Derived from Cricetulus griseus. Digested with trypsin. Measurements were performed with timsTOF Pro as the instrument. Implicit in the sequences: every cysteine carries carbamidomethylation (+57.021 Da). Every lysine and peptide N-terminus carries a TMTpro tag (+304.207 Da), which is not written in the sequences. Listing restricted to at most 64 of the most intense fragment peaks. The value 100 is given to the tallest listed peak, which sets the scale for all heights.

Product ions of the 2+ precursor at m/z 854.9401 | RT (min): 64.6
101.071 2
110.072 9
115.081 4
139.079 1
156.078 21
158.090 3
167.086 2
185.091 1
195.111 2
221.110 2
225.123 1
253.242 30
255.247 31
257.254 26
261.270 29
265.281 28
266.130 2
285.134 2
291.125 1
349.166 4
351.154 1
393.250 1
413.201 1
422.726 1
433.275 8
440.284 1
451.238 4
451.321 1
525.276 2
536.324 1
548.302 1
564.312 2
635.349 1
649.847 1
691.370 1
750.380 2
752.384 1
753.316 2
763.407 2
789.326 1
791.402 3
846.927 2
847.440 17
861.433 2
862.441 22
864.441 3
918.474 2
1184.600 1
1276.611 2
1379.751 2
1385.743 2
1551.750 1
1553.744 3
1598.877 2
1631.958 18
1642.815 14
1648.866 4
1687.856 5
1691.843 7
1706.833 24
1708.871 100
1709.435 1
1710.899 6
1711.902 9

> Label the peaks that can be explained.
{"y1": 156.078, "y4": 525.276, "y6": 750.380, "y7": 847.440, "y8": 918.474, "y11": 1276.611, "b1": 433.275, "b4": 791.402, "b5": 862.441, "b8": 1184.600, "a4": 763.407, "precursor": 1708.871, "Q immonium": 101.071, "H immonium": 110.072}

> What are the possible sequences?
QPCTAPPQLQQH
ID confidence: 99%
Close rivals: n/a

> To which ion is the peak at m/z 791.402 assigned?
The ion b4 accounts for m/z 791.402: the first 4 residues (QPCT), charge 1+.